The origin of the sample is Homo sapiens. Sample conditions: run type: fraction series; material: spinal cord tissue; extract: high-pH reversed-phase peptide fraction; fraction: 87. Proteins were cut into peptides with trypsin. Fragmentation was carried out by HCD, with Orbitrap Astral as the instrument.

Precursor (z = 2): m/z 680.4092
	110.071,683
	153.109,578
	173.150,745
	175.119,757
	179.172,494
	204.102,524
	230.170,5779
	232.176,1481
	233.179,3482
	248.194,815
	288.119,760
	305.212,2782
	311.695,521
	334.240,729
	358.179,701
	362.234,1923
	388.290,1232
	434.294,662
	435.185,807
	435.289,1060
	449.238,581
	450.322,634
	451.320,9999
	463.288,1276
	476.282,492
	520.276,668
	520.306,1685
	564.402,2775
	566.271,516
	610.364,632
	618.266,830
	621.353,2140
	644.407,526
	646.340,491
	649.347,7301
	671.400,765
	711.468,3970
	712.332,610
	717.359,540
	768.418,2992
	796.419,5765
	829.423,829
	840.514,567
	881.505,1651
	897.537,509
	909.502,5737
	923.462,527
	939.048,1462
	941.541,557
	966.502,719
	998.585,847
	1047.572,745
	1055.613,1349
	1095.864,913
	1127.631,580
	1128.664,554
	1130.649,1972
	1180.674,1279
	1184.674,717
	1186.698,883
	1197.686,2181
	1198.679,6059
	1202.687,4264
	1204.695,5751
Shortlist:
* (tmtpro)-GTGEFIK(tmtpro), probability 99%
Modified residues: a TMTpro tag on the N-terminus and a TMTpro tag on K7 | Elemental formula: C50[13C]14H104N10[15N]4O17 | Calculated monoisotopic mass: 1358.8055 Da | Mass error: -1.2 ppm | Bonds covered: 6 of 6 | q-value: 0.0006 | Protein's organism: Homo sapiens | Precursor neutral mass: 1358.804 Da | Order taken from the database: none
Labelled peaks: 451.320: y1; 649.347: b4; 796.419: b5; 909.502: b6; 711.468: y3; 768.418: a5; 305.212: cleaved tag; 564.402: y2; 621.353: a4; 362.234: b1; 520.306: b3; 881.505: a6; 463.288: b2; 435.289: a2; 998.585: y6; 435.185: TGEF internal; 671.400: parent-H2O(2+); 288.119: TGE internal; 334.240: a1; 434.294: y1-NH3; 840.514: y4; 897.537: y5